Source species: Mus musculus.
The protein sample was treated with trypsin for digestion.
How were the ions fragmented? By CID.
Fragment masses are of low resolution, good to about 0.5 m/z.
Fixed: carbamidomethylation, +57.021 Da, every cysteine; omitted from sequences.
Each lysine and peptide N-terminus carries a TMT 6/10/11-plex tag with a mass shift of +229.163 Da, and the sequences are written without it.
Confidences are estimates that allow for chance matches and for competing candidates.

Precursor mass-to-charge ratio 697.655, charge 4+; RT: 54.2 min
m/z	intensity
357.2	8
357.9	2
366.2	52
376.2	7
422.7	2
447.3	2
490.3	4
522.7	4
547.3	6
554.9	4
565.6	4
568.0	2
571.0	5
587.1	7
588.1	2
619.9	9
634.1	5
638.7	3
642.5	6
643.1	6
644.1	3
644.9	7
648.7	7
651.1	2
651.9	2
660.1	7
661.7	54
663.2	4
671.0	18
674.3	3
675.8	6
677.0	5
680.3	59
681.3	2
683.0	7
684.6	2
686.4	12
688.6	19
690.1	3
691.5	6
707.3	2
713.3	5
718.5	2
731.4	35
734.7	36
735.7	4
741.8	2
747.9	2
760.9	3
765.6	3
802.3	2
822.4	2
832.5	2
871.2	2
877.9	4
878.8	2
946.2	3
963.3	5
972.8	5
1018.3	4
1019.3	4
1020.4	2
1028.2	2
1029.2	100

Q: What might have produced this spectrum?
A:
* SSQGPSKPQLPPPPSIPSGNK (prob. 0.99)

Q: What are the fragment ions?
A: y5++ (366.2), y2 (490.3), y3 (547.3), b5 (686.4), y5 (731.4), b10++ (734.7), b16++ (1029.2)